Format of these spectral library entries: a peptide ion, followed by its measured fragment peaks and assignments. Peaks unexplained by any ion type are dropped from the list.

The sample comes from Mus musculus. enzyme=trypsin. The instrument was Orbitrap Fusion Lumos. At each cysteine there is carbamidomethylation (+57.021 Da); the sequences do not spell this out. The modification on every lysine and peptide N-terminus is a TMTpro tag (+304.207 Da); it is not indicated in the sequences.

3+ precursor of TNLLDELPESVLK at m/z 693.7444
451.320 [100] <y1>
990.542 [46] <b6>
564.404 [43] <y2>
633.389 [34] <b3>
861.499 [22] <b5>
732.494 [18] <y4-H2O>
1103.625 [17] <b7>
305.214 [17] <whole tag>
520.305 [17] <b2>
296.124 [16] <int. PES-H2O>
976.599 [12] <y6>
746.472 [12] <b4>
750.504 [11] <y4>
314.134 [8] <int. PES>
663.472 [6] <y3>
605.394 [5] <a3>
Estimated confidence: high, 99%

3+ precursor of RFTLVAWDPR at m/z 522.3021
272.172 [100] <y2>
175.119 [31] <y1>
1293.728 [27] <b8>
305.214 [18] <whole tag>
120.081 [13] <imm. F>
255.145 [10] <y2-NH3>
921.587 [9] <b5>
159.092 [8] <imm. W>
893.588 [8] <a5>
496.814 [6] <b6 2+>
992.620 [6] <b6>
805.489 [5] <b4-NH3>
692.405 [5] <b3-NH3>
254.161 [5] <y2-H2O>
822.516 [5] <b4>
964.626 [4] <a6>
158.092 [3] <y1-NH3>
Estimated confidence: high, 98%

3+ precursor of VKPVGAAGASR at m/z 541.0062
508.341 [100] <b4-NH3 2+>
175.119 [85] <y1>
785.425 [84] <y9>
305.214 [43] <whole tag>
404.282 [34] <b1>
589.304 [18] <y7>
545.368 [18] <b5 2+>
418.795 [16] <b2 2+>
376.288 [15] <a1>
636.399 [15] <b8-NH3 2+>
158.092 [13] <y1-NH3>
609.368 [12] <y10 2+>
580.885 [11] <b6 2+>
644.916 [10] <b8 2+>
461.245 [9] <y5>
325.188 [8] <int. PVGA>
390.210 [8] <y4>
Estimated confidence: high, 99%

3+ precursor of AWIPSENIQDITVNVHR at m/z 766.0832
675.415 [100] <b3>
562.331 [79] <b2>
376.251 [45] <b1>
1081.574 [40] <y9>
953.515 [35] <y8>
838.489 [34] <y7>
175.119 [28] <y1>
725.404 [25] <y6>
305.214 [21] <whole tag>
110.071 [18] <imm. H>
428.177 [18] <int. PSEN>
647.419 [14] <a3>
534.335 [14] <a2>
525.289 [13] <y4>
1102.584 [12] <b7>
1064.550 [12] <y9-NH3>
167.081 [11] <int. PS-H2O>
296.124 [10] <int. PSE-H2O>
244.093 [9] <int. EN>
185.092 [9] <int. PS>
624.358 [8] <y5>
312.178 [8] <y2>
314.134 [8] <int. PSE>
295.151 [7] <y2-NH3>
1308.703 [7] <y11>
348.256 [6] <a1>
159.091 [6] <imm. W>
541.262 [5] <int. PSENI>
988.542 [5] <b6>
157.097 [4] <int. PS-CO>
201.123 [4] <int. TV>
173.128 [4] <int. TV-CO>
Estimated confidence: high, 99%

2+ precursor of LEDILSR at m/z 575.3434
488.319 [100] <y4>
662.367 [73] <b3>
175.119 [68] <y1>
305.214 [40] <whole tag>
775.451 [29] <b4>
603.346 [21] <y5>
418.298 [20] <b1>
158.092 [15] <y1-NH3>
245.124 [13] <y2-NH3>
547.339 [12] <b2>
358.208 [11] <y3-NH3>
262.151 [9] <y2>
888.534 [9] <b5>
375.234 [8] <y3>
732.389 [8] <y6>
358.160 [7] <int. EDI>
390.303 [7] <a1>
Estimated confidence: high, 99%